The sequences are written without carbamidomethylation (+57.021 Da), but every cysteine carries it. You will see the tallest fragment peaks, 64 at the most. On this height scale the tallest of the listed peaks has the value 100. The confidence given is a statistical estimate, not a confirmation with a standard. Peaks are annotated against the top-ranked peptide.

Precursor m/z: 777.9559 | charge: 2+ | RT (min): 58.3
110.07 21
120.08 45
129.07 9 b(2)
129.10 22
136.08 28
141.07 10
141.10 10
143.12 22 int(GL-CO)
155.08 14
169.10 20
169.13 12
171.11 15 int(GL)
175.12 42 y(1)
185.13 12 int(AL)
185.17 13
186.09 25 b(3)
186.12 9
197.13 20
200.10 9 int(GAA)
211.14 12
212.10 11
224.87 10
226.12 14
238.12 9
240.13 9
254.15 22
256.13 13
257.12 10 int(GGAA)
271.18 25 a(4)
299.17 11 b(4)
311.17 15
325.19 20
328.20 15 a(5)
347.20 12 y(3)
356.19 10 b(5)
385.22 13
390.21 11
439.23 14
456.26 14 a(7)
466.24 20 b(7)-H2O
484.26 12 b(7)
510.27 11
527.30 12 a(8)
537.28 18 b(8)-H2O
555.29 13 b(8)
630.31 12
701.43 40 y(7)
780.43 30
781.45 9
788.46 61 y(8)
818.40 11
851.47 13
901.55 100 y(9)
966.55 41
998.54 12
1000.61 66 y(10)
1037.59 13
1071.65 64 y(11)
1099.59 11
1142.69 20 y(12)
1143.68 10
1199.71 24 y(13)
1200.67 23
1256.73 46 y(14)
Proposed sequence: AGGLGGAAVLSGALLTAR [very strong]
PTMs: none; Theoretical neutral mass: 1553.8889 Da; Mass error: +5.3 ppm; Matched intensity: 55%; Precursor neutral mass: 1553.897 Da

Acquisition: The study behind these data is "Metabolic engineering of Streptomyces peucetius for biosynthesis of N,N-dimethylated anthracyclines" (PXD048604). The sample material stems from Streptomyces peucetius subsp. caesius. The proteins underwent trypsin digestion. Peptides were fragmented with HCD and the spectra were recorded on Q Exactive HF.